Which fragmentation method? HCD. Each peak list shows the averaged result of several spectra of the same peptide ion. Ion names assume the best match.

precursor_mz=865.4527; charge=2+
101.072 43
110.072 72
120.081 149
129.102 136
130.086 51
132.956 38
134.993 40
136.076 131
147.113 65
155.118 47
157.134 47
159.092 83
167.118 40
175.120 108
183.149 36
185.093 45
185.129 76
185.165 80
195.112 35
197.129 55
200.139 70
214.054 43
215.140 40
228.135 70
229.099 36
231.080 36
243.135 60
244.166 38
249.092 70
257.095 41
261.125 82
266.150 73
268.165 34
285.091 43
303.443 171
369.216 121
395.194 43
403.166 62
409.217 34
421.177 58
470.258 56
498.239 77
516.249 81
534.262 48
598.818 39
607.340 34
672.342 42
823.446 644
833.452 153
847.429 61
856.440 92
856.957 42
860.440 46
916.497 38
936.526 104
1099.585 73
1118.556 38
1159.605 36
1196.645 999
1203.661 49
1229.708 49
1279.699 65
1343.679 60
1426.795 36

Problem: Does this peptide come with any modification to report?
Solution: Yes, the peptide bears oxidation on M5.

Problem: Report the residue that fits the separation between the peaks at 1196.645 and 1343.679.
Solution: The gap amounts to 147.034; the matching residue is methionine (M) with oxidation at residue mass 147.035.

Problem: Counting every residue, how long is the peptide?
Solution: The peptide is 15 residues long.

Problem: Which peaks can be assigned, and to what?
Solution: 120.081 is F immonium; 136.076 is Y immonium; 157.134 is a2; 167.118 is b2-H2O; 175.120 is y1; 185.129 is b2; 231.080 is internal TM(ox)-H2O; 249.092 is internal TM(ox); 261.125 is internal PY; 268.165 is b3-H2O; 369.216 is b4-H2O; 409.217 is y3; 421.177 is internal ATTM(ox); 470.258 is b5-CH4SO; 516.249 is b5-H2O; 534.262 is b5; 598.818 is y10++; 672.342 is y11++; 823.446 is y7; 833.452 is precursor-CH4SO++; 856.440 is precursor-H2O++; 856.957 is precursor-NH3++; 936.526 is y8; 1099.585 is y9; 1196.645 is y10; 1343.679 is y11

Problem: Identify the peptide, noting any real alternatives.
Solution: IATTM(ox)PYIPGFLSFR
Estimated probability: 0.99
Could also be: nothing close

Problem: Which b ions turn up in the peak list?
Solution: b2 and b5.